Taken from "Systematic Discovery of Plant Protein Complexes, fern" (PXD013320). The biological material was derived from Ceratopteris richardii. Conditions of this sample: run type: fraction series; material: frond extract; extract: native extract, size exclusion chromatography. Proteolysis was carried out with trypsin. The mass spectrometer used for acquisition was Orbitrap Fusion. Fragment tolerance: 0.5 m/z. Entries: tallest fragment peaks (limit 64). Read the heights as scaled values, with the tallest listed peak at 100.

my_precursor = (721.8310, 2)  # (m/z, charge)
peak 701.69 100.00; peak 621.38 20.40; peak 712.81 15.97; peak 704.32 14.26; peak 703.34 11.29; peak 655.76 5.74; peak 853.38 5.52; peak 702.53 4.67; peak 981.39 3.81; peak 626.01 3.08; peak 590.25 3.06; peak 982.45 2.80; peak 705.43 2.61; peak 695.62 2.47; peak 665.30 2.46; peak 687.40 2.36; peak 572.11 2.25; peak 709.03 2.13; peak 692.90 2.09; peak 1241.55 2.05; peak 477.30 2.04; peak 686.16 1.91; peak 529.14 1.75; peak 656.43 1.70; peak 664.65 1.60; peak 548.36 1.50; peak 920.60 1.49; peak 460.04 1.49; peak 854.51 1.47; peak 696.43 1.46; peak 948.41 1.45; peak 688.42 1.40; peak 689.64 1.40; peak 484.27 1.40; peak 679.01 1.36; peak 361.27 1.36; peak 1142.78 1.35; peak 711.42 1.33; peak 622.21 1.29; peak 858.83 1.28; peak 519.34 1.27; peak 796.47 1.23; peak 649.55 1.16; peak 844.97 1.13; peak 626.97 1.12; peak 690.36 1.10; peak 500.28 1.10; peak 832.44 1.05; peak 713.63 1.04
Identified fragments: 477.30 (y5) | 853.38 (y9) | 981.39 (y11 +GA) | 1241.55 (y13 +PY) | 621.38 (y13++) | 665.30 (y14++ +S) | 590.25 (b7) | 655.76 (y14-H2O++) | 572.11 (b7-H2O) | 712.81 (p-H2O++) | 854.51 (y9 13C) | 982.45 (y11 13C)
Top hit: GGSPYGAGTFAGDGTK
Estimated probability: 99%
Mods: none; Chemical formula: C62H91N17O23; Calculated monoisotopic mass: 1441.6474 Da; Precursor mass error: +0.1 ppm; Explained intensity: 27%; Bond coverage: 5 of 15; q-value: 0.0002; Protein: NAD(P)H dehydrogenase (quinone) (KP509_06G014500, A0A8T2UKK8); Neutral mass: 1441.647 Da; Residues the ladder does not order: P4-Y5, G6-A7, G8-A11, G12-K16